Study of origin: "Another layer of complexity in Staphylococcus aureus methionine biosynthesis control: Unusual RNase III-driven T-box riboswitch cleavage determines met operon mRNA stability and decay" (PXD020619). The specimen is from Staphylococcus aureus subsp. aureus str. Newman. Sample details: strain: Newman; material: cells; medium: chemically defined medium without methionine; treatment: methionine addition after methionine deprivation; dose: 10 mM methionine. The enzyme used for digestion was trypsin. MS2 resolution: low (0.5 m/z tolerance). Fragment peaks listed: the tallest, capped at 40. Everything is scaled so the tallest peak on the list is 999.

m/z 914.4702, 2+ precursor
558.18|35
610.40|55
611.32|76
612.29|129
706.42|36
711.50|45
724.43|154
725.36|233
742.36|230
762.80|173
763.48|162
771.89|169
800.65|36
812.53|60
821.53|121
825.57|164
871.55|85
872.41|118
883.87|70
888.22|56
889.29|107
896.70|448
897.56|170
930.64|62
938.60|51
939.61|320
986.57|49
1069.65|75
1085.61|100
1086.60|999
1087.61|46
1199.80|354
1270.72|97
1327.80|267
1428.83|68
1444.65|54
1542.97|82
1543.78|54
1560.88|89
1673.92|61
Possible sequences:
* DAVNTGAIFNNTNEVLK(+8.01) (confidence 0.99)
Modified residues: a heavy SILAC label on K17; Error: +0.2 ppm; Matched intensity: 75%; Bonds covered: 13 of 16; Measured neutral mass: 1826.926 Da; Order not fixed by the main ion series: D1-A2, N13-V15
Fragment assignments:
1086.60 → y9
1199.80 → y10
939.61 → y8
1327.80 → y12
725.36 → b8-NH3
742.36 → b8
771.89 → y14²⁺
825.57 → y7
724.43 → b8-H2O
612.29 → b7-NH3
821.53 → y15²⁺
872.41 → b9-NH3
889.29 → b9
1270.72 → y11
1560.88 → b15
871.55 → b9-H2O
1542.97 → y14
611.32 → b7-H2O
1069.65 → y9-NH3
1428.83 → y13
1673.92 → b16
812.53 → y15-H2O²⁺
610.40 → y5
1444.65 → b14-NH3
986.57 → b10-NH3
1087.61 → y9 13C
711.50 → y6
558.18 → b6